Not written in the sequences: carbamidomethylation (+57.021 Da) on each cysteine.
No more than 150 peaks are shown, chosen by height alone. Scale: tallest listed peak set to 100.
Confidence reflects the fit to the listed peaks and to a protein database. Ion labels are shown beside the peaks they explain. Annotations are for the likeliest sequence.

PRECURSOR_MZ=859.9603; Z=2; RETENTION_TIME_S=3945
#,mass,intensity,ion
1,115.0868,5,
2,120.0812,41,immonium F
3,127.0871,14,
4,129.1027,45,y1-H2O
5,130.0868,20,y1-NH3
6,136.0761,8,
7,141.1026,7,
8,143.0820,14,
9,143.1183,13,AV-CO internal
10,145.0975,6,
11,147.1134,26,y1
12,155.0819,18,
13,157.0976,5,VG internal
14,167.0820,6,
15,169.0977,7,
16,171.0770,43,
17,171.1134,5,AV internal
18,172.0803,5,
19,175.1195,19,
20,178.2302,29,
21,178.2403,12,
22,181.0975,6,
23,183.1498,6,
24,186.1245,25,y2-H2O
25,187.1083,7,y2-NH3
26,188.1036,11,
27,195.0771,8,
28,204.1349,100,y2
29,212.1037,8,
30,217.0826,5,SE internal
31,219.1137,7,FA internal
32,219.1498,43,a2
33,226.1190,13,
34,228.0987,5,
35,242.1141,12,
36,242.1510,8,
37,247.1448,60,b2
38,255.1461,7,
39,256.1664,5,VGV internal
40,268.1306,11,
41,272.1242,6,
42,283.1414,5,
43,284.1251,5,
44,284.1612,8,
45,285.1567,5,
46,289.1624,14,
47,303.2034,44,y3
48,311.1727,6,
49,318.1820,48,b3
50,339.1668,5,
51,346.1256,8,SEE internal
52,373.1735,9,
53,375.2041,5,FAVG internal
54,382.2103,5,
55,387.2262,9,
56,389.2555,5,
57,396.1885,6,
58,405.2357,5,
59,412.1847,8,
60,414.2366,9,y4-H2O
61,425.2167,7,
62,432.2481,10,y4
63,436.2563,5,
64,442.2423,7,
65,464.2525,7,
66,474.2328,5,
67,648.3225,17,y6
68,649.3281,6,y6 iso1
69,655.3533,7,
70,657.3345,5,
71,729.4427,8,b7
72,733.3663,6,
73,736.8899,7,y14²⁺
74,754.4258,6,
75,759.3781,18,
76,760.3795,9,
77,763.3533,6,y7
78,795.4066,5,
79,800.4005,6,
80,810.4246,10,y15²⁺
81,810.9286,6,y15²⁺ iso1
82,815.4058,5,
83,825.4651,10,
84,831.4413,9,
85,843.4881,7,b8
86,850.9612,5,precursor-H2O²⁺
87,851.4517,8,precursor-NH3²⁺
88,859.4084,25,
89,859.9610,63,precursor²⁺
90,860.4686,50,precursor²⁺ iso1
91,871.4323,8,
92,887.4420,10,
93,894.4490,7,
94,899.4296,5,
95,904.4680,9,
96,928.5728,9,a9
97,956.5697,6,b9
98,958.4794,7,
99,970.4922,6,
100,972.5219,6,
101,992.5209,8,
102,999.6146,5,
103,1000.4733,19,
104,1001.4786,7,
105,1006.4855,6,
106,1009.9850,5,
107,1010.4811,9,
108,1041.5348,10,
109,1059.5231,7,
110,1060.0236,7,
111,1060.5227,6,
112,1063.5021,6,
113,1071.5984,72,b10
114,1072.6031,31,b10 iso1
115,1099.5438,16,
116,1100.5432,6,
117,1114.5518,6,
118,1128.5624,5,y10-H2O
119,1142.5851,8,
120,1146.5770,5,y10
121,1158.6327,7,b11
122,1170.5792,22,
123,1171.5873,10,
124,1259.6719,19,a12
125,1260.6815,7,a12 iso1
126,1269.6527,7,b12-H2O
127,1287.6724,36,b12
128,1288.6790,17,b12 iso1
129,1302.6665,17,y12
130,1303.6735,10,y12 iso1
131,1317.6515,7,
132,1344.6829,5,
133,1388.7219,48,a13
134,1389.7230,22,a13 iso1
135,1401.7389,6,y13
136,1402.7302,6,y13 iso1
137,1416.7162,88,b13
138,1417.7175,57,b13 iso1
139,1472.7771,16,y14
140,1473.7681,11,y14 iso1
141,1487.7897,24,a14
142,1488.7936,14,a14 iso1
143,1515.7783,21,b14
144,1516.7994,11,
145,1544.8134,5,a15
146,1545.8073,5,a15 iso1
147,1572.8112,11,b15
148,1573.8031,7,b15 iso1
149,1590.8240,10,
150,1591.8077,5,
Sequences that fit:
1. VFAVGVRNIDSEEVGK: very strong
PTMs: none
Theoretical neutral mass: 1717.8999 Da
Mass error: +3.6 ppm
Share of listed intensity explained: 62%
Backbone bonds with an ion: 14 of 15
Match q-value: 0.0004
Protein match: Collagen alpha-3(VI) chain (COL6A3, P12111)
Protein positions: 1773-1788
Neutral mass: 1717.906 Da

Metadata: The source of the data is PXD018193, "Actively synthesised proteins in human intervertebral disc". Organism(s): Homo sapiens. Recorded for this sample: material: annulus fibrosus; clinical group: adolescent idiopathic scoliosis (young, non-degenerated); treatment: ex vivo explant culture with heavy arginine and lysine in hypoxia (1% oxygen); time: 7 days; medium: arginine- and lysine-free alpha-MEM with 10% dialysed FBS, Arg6 and Lys4. Proteins were proteolysed with trypsin. Instrument = Orbitrap Fusion Lumos; fragmentation = HCD.